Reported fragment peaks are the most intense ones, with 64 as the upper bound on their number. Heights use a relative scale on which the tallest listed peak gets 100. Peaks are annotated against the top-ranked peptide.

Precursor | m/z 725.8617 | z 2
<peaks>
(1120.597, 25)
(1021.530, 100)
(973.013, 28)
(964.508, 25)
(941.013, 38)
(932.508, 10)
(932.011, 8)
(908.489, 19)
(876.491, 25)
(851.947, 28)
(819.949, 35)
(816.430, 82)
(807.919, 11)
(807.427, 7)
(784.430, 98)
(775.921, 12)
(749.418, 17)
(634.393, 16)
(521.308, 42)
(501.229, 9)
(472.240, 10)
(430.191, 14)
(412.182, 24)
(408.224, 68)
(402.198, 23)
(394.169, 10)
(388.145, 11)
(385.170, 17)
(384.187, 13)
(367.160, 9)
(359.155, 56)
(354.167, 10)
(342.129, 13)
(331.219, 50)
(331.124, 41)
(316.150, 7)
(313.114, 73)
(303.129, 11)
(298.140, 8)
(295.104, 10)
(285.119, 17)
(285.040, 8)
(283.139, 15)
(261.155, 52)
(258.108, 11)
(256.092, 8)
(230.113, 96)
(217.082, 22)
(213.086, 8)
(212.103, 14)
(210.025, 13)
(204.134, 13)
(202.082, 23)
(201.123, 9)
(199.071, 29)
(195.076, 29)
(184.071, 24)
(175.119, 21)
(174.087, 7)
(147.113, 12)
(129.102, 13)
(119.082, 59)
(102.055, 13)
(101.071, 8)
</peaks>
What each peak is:
147.113,y1 +K
204.134,y2 +G
261.155,y3 +G
408.224,y4 +F
521.308,y5 +L
634.393,y6 +I
749.418,y7 +D
964.508,y9 +SQ
1021.530,y10 +G
1120.597,y11 +V
202.082,b3 +GGS
331.124,b4 +E
430.191,b5 +V
129.102,y1-H2O
184.071,b3-H2O
313.114,b4-H2O
412.182,b5-H2O
174.087,a3
303.129,a4
402.198,a5
298.140,internal SEV-H2O
316.150,internal SEV
388.145,internal GSQD
101.071,Imm-Q
102.055,Imm-E
Peptide candidates:
1. GGSEVGSQDILFGGK (very strong, 99%)
PTMs: none
Chemical formula: C62H99N17O23
Calculated monoisotopic mass: 1449.7100 Da
Backbone bonds with an ion: 11 of 14
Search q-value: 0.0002
Protein: Putative lipoprotein (PBR_2389, D8DUB3)
Residues: 189-203
Taxon: Segatella baroniae
Observed mass: 1449.709 Da
Order taken from the database: G1-S3, S7-Q8

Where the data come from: Biological source: Segatella baroniae B14. Digested with trypsin. Instrument: Q Exactive HF; fragmentation: HCD.